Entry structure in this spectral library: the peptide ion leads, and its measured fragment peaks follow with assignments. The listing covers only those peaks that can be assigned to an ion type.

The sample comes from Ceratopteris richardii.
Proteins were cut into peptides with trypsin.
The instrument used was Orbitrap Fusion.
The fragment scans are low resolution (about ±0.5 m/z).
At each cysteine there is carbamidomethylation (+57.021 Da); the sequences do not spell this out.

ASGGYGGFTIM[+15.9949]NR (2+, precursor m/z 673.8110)
436.07,309 <y3 or b5>
474.95,162 <b6-H2O>
549.10,162 <y4>
594.76,416 <y11++>
649.99,501 <y5>
664.36,999 <parent-H2O++>
854.25,336 <y7>
893.28,149 <b10-H2O or y8-H2O>
911.26,635 <y8>
912.09,429 <y8 iso1>
Match probability: 99%

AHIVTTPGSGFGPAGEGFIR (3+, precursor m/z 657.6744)
322.20,64 <b3>
421.24,56 <b4>
435.32,65 <y3>
452.40,810 <y9++ or b10-H2O++>
492.35,238 <y4>
493.31,62 <y4 iso1>
516.88,71 <y10-H2O++>
522.33,94 <b5>
526.04,495 <y10++>
535.04,414 <b11++>
545.46,205 <y11-H2O++>
554.45,657 <y11++>
563.34,592 <b12++>
597.92,57 <y12++>
605.37,170 <b6-H2O>
621.35,131 <y5>
623.36,224 <b6>
624.38,70 <b6 iso1>
638.50,197 <b14-H2O++>
647.54,397 <b14++>
675.02,424 <y14++>
678.37,529 <y6>
679.33,172 <y6 iso1>
725.55,78 <y15++>
731.56,121 <b16-H2O++>
740.55,291 <b16++>
749.47,106 <y7>
769.07,93 <b17++>
833.56,59 <b18-H2O++>
842.60,155 <b18++>
846.44,999 <y8>
847.39,416 <y8 iso1>
864.49,98 <b9>
873.05,96 <y18-H2O++>
899.16,238 <b19++>
903.42,679 <y9>
904.39,315 <y9 iso1>
921.43,239 <b10>
922.42,99 <b10 iso1>
1050.48,89 <y10>
1051.45,70 <y10 iso1>
1068.51,274 <b11>
1069.45,138 <b11 iso1>
1125.52,318 <b12>
1126.54,149 <b12 iso1>
Match probability: 99%